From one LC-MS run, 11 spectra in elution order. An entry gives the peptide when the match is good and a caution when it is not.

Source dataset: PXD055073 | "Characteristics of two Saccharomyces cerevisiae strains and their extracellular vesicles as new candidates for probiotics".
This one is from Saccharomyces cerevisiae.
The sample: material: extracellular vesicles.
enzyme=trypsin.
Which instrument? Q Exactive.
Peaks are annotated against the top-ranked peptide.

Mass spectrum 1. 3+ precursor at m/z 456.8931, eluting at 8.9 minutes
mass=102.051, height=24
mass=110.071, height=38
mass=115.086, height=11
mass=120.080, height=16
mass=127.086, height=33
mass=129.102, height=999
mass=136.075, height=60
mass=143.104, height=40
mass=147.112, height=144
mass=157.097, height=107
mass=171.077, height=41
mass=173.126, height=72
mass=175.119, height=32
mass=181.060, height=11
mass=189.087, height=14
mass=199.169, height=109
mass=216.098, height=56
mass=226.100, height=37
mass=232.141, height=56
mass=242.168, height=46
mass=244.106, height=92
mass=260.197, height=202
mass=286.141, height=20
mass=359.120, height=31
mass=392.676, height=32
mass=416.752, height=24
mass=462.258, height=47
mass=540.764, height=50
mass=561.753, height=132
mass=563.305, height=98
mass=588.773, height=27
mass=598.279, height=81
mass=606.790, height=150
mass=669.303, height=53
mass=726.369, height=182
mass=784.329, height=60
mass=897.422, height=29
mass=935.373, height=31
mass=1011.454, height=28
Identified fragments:
| m/z | ion |
|---|---|
| 147.11 | y1+ |
| 260.20 | y2+ |
| 462.26 | y4+ |
| 563.31 | y5+ |
| 726.37 | y6+ |
| 606.79 | y10++ |
| 157.10 | b2+ |
| 540.76 | y9-H2O++ |
| 598.28 | y10-NH3++ |
| 129.10 | a2+ |
| 171.08 | int. TS-H2O |
| 189.09 | int. TS |
| 359.12 | int. NED |
| 136.08 | immonium Y |
Ranking:
  GVNEDKYTSDLK - 99%
Bond coverage: 6 of 11
Organism: Saccharomyces cerevisiae

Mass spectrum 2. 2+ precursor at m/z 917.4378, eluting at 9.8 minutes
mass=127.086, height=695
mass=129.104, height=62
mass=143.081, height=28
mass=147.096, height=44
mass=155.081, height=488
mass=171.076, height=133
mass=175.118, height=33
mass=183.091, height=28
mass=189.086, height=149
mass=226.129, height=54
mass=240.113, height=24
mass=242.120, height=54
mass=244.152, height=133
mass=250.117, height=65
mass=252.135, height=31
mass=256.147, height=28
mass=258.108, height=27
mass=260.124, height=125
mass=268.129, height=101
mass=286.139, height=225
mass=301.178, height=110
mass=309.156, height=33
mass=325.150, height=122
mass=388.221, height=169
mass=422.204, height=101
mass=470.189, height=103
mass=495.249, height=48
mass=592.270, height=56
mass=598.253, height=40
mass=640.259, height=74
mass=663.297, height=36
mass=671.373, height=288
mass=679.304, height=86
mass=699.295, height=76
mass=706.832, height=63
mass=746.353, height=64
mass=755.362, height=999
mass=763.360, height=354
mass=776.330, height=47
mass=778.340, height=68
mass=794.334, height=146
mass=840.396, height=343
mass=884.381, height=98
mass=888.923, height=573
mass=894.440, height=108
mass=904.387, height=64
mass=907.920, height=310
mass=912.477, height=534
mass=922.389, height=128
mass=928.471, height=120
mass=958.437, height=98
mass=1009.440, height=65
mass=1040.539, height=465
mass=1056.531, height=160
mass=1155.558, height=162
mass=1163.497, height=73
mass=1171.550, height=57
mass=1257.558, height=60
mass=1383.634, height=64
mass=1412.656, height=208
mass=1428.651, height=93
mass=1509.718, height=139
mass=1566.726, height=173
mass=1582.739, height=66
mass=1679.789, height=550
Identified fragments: no assignments
Ranking: no confident match

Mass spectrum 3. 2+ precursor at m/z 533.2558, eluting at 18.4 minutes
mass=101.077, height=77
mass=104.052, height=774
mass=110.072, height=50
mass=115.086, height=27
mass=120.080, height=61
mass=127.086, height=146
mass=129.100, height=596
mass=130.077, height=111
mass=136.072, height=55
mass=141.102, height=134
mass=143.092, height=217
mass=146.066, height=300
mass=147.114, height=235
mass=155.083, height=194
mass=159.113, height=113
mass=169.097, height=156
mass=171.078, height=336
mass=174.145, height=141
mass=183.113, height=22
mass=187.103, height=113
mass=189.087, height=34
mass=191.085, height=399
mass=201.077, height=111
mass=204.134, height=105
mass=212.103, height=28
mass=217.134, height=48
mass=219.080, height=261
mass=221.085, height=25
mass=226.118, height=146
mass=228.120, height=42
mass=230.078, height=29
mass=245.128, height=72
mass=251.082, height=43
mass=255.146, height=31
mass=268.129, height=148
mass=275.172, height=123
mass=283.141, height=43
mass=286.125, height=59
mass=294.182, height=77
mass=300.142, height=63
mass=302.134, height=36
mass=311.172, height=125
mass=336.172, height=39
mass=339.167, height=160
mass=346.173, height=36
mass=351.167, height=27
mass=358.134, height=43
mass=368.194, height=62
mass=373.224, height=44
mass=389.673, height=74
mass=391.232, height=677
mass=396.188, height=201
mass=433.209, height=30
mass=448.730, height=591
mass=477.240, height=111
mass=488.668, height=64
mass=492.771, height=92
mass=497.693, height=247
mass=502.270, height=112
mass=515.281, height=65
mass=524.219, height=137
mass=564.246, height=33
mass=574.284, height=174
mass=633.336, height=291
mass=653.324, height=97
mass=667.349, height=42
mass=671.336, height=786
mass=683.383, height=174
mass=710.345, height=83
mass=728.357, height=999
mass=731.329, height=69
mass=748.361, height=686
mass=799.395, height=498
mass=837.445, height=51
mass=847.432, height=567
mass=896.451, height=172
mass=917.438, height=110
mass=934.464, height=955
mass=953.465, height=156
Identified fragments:
| m/z | ion |
|---|---|
| 147.11 | y1+ |
| 294.18 | y2+ |
| 391.23 | y3+ |
| 633.34 | y5+ |
| 748.36 | y6+ |
| 847.43 | y7+ |
| 934.46 | y8+ |
| 219.08 | b2+ |
| 373.22 | y3-H2O+ |
| 502.27 | y4-NH3+ |
| 731.33 | y6-NH3+ |
| 917.44 | y8-NH3+ |
| 191.09 | a2+ |
| 302.13 | int. SVN(+0.98) |
| 358.13 | int. N(+0.98)NQ |
| 104.05 | immonium M |
| 120.08 | immonium F |
Ranking:
  MSVN(+0.98)NQPFK - 95%
Bond coverage: 7 of 8
Organism: Saccharomyces cerevisiae

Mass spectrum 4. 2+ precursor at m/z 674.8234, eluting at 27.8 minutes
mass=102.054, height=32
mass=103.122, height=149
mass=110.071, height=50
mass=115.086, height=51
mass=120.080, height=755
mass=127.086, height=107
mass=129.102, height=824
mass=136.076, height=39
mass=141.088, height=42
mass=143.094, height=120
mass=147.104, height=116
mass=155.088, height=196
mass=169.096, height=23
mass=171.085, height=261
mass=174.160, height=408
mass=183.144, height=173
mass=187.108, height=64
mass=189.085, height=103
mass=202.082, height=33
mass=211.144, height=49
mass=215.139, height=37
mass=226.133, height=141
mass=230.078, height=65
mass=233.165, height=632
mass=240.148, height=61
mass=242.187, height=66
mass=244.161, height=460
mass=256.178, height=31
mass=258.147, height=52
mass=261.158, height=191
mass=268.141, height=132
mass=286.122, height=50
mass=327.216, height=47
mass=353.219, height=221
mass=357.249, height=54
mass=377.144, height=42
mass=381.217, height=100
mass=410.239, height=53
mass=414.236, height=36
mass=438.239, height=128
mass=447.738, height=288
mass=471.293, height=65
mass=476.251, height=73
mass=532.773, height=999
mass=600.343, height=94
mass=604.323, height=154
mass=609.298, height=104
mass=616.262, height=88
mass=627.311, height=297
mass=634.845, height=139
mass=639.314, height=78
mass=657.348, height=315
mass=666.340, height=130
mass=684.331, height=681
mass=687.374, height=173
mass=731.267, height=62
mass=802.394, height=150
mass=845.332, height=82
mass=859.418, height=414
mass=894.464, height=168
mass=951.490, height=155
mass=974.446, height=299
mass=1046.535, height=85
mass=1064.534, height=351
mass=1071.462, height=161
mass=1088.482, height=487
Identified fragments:
| m/z | ion |
|---|---|
| 244.16 | y2+ |
| 357.25 | y3+ |
| 471.29 | y4+ |
| 600.34 | y5+ |
| 687.37 | y6+ |
| 802.39 | y7+ |
| 859.42 | y8+ |
| 974.45 | y9+ |
| 1088.48 | y10+ |
| 261.16 | b2+ |
| 129.10 | y1-H2O+ |
| 1071.46 | y10-NH3+ |
| 233.17 | a2+ |
| 377.14 | int. FND |
| 102.05 | immonium E |
| 120.08 | immonium F |
Ranking:
  LFNDGN(+0.98)SENLPK - 99%
Bond coverage: 9 of 11
Organism: Saccharomyces cerevisiae

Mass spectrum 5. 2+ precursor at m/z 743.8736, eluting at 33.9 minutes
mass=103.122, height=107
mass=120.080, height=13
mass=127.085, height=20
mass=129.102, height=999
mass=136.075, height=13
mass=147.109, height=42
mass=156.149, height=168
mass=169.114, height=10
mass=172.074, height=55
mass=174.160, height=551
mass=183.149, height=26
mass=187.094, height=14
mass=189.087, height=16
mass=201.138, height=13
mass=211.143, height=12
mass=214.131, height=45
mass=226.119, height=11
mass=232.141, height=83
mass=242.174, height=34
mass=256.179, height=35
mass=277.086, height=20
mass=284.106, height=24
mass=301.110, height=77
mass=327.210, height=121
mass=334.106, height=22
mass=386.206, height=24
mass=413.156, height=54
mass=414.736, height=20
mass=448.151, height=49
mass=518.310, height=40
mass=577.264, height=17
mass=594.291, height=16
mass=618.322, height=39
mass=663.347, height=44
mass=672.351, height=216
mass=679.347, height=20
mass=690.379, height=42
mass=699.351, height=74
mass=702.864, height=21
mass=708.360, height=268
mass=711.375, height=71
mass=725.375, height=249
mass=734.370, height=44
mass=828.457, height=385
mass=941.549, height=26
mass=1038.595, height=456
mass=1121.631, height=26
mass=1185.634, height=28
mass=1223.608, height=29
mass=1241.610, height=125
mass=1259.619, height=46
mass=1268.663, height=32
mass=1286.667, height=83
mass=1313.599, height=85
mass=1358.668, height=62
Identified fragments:
| m/z | ion |
|---|---|
| 232.14 | y2+ |
| 618.32 | y6+ |
| 828.46 | y8+ |
| 414.74 | y8++ |
| 941.55 | y9+ |
| 1038.60 | y10+ |
| 1185.63 | y11+ |
| 172.07 | b2+ |
| 301.11 | b3+ |
| 448.15 | b4+ |
| 214.13 | y2-H2O+ |
| 1121.63 | y11-CH4SO+ |
| 594.29 | b6-CH4SO+ |
| 711.38 | precursor-CH4SO++ |
| 734.37 | precursor-H2O++ |
| 334.11 | int. GEM(+15.99) |
Ranking:
  NGEM(+15.99)PLPITVADGR as its M+1 isotope - 99%
Bond coverage: 7 of 13
Organism: Saccharomyces cerevisiae

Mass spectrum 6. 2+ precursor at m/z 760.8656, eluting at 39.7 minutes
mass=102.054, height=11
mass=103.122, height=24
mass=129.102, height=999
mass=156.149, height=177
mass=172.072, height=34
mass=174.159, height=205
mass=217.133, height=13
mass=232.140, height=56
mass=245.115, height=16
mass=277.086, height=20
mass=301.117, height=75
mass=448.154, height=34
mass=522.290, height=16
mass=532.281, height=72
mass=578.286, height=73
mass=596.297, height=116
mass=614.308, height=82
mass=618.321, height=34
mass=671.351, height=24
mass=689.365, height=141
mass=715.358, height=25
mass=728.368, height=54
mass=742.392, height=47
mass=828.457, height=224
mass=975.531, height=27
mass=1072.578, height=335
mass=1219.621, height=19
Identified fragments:
| m/z | ion |
|---|---|
| 232.14 | y2+ |
| 618.32 | y6+ |
| 828.46 | y8+ |
| 975.53 | y9+ |
| 1072.58 | y10+ |
| 1219.62 | y11+ |
| 172.07 | b2+ |
| 301.12 | b3+ |
| 448.15 | b4+ |
| 728.37 | precursor-CH4SO++ |
| 102.05 | immonium E |
Ranking:
  NGEM(+15.99)PFPITVADGR as its M+1 isotope - 99%
Bond coverage: 7 of 13
Organism: Saccharomyces cerevisiae

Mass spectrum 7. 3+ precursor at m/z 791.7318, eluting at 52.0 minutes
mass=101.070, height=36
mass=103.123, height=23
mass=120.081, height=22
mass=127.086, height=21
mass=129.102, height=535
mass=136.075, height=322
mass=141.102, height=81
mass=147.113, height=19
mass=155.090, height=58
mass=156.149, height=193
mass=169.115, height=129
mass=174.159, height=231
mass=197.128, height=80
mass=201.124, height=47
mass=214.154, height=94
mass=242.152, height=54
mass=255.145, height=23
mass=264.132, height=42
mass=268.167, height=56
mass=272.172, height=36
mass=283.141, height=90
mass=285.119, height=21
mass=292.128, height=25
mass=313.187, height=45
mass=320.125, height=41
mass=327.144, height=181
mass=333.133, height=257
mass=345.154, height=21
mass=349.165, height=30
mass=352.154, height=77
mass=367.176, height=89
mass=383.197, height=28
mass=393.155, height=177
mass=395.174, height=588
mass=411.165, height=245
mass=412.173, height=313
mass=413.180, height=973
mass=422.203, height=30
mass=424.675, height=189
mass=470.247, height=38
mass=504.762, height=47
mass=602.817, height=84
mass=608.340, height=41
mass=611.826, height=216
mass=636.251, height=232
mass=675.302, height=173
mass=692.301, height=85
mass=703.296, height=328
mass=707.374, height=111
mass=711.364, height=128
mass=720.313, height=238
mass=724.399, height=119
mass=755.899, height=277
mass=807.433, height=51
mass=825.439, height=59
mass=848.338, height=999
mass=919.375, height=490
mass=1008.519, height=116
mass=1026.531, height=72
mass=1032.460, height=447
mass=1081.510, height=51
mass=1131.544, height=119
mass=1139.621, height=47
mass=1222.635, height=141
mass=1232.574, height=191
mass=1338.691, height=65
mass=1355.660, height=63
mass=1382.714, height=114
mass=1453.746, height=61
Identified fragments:
| m/z | ion |
|---|---|
| 272.17 | y2+ |
| 636.25 | y5+ |
| 848.34 | y7+ |
| 424.68 | y7++ |
| 919.38 | y8+ |
| 1032.46 | y9+ |
| 1131.54 | y10+ |
| 1232.57 | y11+ |
| 242.15 | b2+ |
| 313.19 | b3+ |
| 724.40 | b8+ |
| 825.44 | b9+ |
| 1026.53 | b12+ |
| 1139.62 | b13+ |
| 255.15 | y2-NH3+ |
| 383.20 | b4-NH3+ |
| 707.37 | b8-NH3+ |
| 807.43 | b9-H2O+ |
| 1008.52 | b12-H2O+ |
| 1222.64 | b14-H2O+ |
| 101.07 | a1+ |
| 214.15 | a2+ |
| 268.17 | int. PVA |
Ranking:
  QIASGPVATGGSITVLAPDSC(+45.99)QPR as its M+2 isotope - 99%
Bond coverage: 12 of 23

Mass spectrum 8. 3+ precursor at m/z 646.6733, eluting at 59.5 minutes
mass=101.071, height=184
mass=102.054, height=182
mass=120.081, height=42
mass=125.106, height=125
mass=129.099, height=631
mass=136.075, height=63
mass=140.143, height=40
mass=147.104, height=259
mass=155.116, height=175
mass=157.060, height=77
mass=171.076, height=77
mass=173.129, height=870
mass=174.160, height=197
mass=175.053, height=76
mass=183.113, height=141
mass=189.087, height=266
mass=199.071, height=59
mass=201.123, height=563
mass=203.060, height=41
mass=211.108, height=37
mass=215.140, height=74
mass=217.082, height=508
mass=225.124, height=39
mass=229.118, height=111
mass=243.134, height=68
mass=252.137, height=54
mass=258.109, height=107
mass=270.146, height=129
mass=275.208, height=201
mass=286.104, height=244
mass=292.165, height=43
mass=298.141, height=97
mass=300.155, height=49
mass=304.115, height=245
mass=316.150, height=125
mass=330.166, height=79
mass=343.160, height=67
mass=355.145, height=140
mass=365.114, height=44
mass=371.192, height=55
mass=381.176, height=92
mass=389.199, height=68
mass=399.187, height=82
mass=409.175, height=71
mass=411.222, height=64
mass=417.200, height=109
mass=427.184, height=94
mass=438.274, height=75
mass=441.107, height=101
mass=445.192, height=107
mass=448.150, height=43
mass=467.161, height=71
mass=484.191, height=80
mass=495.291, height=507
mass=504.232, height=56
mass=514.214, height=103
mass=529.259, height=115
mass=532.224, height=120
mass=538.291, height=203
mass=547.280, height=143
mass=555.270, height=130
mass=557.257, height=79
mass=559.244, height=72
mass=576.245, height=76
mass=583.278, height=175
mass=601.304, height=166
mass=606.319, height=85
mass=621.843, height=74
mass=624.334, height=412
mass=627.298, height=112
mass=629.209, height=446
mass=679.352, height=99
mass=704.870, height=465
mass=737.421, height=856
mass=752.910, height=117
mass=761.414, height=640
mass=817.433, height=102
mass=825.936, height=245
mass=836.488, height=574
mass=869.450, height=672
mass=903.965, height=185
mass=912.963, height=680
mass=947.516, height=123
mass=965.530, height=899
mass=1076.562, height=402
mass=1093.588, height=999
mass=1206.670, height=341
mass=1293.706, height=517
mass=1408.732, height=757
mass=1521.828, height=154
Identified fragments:
| m/z | ion |
|---|---|
| 1521.83 | y12+ |
| 761.41 | y12++ |
| 869.45 | y14++ |
| 201.12 | b2+ |
| 316.15 | b3+ |
| 417.20 | b4+ |
| 532.22 | b5+ |
| 752.91 | y12-NH3++ |
| 183.11 | b2-H2O+ |
| 298.14 | b3-H2O+ |
| 399.19 | b4-H2O+ |
| 514.21 | b5-H2O+ |
| 173.13 | a2+ |
| 504.23 | a5+ |
| 101.07 | immonium Q |
| 102.05 | immonium E |
| 120.08 | immonium F |
Ranking:
  SLDTN(+0.98)TEFIIQTRSRR - 30%

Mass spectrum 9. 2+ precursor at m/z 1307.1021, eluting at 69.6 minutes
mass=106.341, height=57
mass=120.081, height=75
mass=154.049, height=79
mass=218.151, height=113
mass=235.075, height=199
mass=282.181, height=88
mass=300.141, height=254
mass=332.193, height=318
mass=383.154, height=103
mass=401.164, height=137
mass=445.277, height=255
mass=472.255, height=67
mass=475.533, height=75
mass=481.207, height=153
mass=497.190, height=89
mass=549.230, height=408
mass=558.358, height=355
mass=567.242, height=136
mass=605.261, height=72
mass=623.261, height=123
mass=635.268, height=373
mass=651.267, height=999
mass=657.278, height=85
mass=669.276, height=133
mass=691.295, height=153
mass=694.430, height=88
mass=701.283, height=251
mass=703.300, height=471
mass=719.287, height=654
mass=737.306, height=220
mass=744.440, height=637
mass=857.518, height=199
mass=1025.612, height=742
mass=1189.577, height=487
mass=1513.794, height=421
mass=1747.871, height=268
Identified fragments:
| m/z | ion |
|---|---|
| 218.15 | y2+ |
| 332.19 | y3+ |
| 445.28 | y4+ |
| 558.36 | y5+ |
| 744.44 | y6+ |
| 857.52 | y7+ |
| 1025.61 | y9+ |
| 1513.79 | y13+ |
| 1747.87 | y15+ |
| 235.08 | b2+ |
| 282.18 | int. PAI |
| 401.16 | int. PSDT |
| 694.43 | int. PAIWLL |
Ranking:
  SM(+15.99)PSDTSGSAYNQDMPAIWLLNAK - 90%
Bond coverage: 10 of 23
Organism: Saccharomyces cerevisiae

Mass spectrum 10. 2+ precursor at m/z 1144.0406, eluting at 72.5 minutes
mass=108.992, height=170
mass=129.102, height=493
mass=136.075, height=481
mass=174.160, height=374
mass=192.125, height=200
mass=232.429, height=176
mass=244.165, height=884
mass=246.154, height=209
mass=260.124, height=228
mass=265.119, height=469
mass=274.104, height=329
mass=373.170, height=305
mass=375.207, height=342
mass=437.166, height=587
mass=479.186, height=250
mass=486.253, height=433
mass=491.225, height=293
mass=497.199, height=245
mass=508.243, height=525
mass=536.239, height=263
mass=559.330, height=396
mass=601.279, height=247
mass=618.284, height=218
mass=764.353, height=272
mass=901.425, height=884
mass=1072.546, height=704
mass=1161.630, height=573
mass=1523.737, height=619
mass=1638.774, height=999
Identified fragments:
| m/z | ion |
|---|---|
| 244.17 | y2+ |
| 375.21 | y3+ |
| 559.33 | y5+ |
| 1523.74 | y13+ |
| 1638.77 | y14+ |
| 265.12 | b2+ |
| 437.17 | b4+ |
| 536.24 | b5+ |
| 764.35 | b7+ |
| 129.10 | y1-H2O+ |
| 508.24 | a5+ |
| 274.10 | int. TGD |
| 136.08 | immonium Y |
Ranking:
  YTGDVLDYDDEESLILAMPK - 90%
Bond coverage: 8 of 19
Organism: Saccharomyces cerevisiae

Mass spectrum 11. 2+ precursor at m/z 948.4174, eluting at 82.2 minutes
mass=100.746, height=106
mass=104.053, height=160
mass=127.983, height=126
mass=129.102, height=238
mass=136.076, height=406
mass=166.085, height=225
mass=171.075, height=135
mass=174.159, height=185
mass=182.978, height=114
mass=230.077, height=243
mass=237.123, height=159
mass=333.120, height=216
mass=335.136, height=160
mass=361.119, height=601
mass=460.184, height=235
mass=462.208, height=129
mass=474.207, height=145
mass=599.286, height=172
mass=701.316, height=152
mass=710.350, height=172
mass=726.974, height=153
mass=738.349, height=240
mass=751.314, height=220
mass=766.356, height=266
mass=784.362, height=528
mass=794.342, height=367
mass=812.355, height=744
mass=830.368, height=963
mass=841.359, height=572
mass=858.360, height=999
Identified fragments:
| m/z | ion |
|---|---|
| 166.09 | y1+ |
| 237.12 | y2+ |
| 230.08 | b2+ |
| 361.12 | b3+ |
| 460.18 | b4+ |
| 751.31 | b6+ |
| 333.12 | a3+ |
| 335.14 | int. NGY |
| 104.05 | immonium M |
| 136.08 | immonium Y |
Ranking:
  NDMVQYFGEQINGYAF - 90%
Bond coverage: 6 of 15
Organism: Saccharomyces cerevisiae